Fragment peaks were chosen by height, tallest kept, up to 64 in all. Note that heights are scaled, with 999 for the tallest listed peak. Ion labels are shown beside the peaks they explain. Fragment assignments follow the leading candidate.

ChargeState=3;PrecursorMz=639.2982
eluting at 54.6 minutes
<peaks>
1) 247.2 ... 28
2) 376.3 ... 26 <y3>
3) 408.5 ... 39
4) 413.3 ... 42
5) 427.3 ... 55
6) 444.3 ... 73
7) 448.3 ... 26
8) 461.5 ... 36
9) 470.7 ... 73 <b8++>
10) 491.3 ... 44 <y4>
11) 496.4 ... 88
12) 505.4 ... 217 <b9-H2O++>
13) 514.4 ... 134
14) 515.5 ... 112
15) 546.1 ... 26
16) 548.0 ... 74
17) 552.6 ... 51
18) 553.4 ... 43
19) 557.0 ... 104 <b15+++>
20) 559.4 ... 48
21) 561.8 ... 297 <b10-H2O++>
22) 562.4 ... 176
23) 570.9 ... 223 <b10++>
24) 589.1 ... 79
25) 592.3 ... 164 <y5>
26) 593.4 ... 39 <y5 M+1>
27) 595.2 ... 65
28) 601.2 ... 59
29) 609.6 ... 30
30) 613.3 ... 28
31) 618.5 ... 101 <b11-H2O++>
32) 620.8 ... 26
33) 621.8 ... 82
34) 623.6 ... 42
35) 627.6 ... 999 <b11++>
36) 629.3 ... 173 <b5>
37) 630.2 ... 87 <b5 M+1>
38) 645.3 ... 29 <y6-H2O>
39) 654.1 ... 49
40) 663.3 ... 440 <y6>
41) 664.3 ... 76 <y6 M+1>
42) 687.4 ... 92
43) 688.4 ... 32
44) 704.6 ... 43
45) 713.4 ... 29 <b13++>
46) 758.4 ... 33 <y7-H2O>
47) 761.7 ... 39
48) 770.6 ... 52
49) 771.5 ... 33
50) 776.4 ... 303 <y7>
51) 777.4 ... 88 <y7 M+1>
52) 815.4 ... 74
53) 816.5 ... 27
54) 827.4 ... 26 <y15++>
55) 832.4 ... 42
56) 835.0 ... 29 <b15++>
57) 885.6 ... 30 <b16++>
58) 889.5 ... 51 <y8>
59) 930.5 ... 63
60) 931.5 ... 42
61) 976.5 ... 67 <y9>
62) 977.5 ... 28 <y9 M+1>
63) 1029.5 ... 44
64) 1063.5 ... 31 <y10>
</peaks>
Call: DFNHDSHSSILATDQTK
How sure: confident
PTMs: none; Calculated monoisotopic mass: 1914.8708 Da; Error: +1.0 ppm; Matched intensity: 64%; Observed mass: 1914.873 Da; Residues whose order the peaks leave open: D1-F2, N3-D5, S6-H7

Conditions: The digesting enzyme was trypsin. Mass spectrometer: LTQ Orbitrap. Fragmentation method: CID. Fragments were measured at unit resolution, so match them within 0.5 m/z.